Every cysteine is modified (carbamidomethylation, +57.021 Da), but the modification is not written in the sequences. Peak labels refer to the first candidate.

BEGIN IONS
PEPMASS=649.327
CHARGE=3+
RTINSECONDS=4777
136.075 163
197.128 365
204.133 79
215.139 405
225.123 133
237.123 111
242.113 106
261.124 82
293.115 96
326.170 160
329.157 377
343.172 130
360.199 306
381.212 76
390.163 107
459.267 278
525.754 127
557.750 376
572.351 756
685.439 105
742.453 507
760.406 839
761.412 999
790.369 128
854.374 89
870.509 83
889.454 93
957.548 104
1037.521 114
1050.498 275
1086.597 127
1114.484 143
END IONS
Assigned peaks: 572.35 = y5; 742.45 = y7; 215.14 = a2; 360.20 = y3; 459.27 = y4; 225.12 = b2-H2O; 343.17 = y3-NH3; 1086.60 = y10; 685.44 = y6; 957.55 = y9; 870.51 = y8
Peptide call: EIEGGNIM[+15.9949]ESQGILVANR (confidence 90%)
Modified residues: oxidation on M8
Elemental formula: C80H136N24O30S
Monoisotopic mass: 1944.9575 Da
Cleavages seen: 8 of 17
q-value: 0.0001
Protein: ATP phosphoribosyltransferase (CHLRE_09g410650v5, A0A2K3DFM2)
Position in protein: 267-284
Taxon: Chlamydomonas reinhardtii
Measured neutral mass: 1944.959 Da

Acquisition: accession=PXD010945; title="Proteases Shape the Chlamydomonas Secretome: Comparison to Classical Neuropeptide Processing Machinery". organism=Chlamydomonas reinhardtii. Sample details: material: soluble secretome of mating gametes; extract: SDS-PAGE gel slice, tryptic digest. The protease used was trypsin. Instrument of acquisition: Orbitrap Fusion.